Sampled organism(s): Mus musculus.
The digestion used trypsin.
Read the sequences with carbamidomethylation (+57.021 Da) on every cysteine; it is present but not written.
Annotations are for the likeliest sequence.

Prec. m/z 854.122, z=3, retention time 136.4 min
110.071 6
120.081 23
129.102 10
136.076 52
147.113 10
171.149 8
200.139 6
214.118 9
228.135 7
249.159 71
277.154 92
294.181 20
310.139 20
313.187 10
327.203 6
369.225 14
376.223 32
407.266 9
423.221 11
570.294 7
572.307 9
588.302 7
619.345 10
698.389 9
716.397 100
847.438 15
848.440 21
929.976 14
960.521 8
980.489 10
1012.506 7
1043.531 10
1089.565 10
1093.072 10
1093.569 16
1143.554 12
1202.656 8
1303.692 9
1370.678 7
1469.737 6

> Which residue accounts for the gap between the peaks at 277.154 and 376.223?
Between the peaks lies a gap of 99.069, matching valine (V), for which the residue mass is 99.068.

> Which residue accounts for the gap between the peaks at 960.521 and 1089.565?
They sit 129.044 apart, and that matches glutamate (E) (residue mass 129.043).

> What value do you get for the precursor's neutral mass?
2559.344 Da, the result of (m/z minus 1.00728) times 3.

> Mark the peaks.
110.071 [immonium H] | 120.081 [immonium F] | 129.102 [y(1)-H2O] | 136.076 [immonium Y] | 147.113 [y(1)] | 200.139 [internal-NL-CO] | 214.118 [internal-VN] | 228.135 [internal-NL] | 249.159 [a(2)] | 277.154 [b(2)] | 294.181 [y(2)] | 310.139 [internal-PPD] | 313.187 [internal-VVN] | 327.203 [internal-VNL] | 376.223 [b(3)] | 407.266 [y(3)] | 423.221 [internal-PPDI] | 570.294 [internal-PPDIF] | 572.307 [b(5)-NH3] | 619.345 [y(5)] | 698.389 [y(6)-H2O] | 716.397 [y(6)] | 847.438 [y(7)] | 848.440 [y(15) 2+] | 929.976 [y(16) 2+] | 960.521 [y(8)] | 1043.531 [y(18) 2+] | 1089.565 [y(9)] | 1093.072 [y(19) 2+] | 1093.569 [y(19) 2+ 13C] | 1202.656 [y(10)] | 1303.692 [y(11)]

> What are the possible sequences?
LYVVNLYGPTHTLELMPPDIFK (confidence 99%)